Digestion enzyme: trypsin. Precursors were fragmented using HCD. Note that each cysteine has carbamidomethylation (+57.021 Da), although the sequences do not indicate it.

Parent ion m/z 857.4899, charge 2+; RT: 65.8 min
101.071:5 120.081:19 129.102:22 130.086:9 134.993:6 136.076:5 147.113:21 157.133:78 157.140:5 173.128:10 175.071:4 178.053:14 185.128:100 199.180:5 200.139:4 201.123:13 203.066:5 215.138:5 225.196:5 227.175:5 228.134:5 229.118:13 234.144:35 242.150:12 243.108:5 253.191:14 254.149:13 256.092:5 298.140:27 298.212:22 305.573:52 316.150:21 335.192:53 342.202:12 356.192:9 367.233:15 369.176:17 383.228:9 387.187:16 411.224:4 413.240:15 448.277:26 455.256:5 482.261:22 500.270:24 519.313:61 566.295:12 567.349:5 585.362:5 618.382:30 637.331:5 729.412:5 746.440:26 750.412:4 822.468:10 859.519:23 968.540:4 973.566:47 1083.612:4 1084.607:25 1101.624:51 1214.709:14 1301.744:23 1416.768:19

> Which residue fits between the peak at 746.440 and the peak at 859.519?
Observed difference: 113.079. Matching residue: leucine or isoleucine (L/I). Residue mass: 113.084.

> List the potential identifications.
{"ALLDSIQNLQVALTSK": "confident, 99%"}

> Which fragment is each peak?
101.071 -> immonium Q | 129.102 -> y1-H2O | 130.086 -> y1-NH3 | 147.113 -> y1 | 157.133 -> a2 | 173.128 -> int(SI-CO) | 175.071 -> int(DS-CO) | 185.128 -> b2 | 199.180 -> int(LL-CO) | 200.139 -> int(NL-CO) | 201.123 -> int(SI) | 203.066 -> int(DS) | 215.138 -> int(LT) | 227.175 -> int(LL) | 228.134 -> int(NL) | 229.118 -> int(LD) | 234.144 -> y2 | 242.150 -> int(IQ) | 243.108 -> int(QN) | 298.140 -> int(LDS-H2O) | 298.212 -> b3 | 316.150 -> int(LDS) | 335.192 -> y3 | 342.202 -> int(LLD) | 356.192 -> int(IQN) | 413.240 -> b4 | 448.277 -> y4 | 482.261 -> b5-H2O | 500.270 -> b5 | 519.313 -> y5 | 618.382 -> y6 | 729.412 -> y7-NH3 | 746.440 -> y7 | 859.519 -> y8 | 968.540 -> b9 | 973.566 -> y9 | 1083.612 -> y10-H2O | 1084.607 -> y10-NH3 | 1101.624 -> y10 | 1214.709 -> y11 | 1301.744 -> y12 | 1416.768 -> y13

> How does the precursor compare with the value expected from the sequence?
From the calculated m/z, 857.4909, an error of -1.2 ppm follows.

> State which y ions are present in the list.
y1, y2, y3, y4, y5, y6, y7, y8, y9, y10, y11, y12 and y13.

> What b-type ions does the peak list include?
b2, b3, b4, b5 and b9.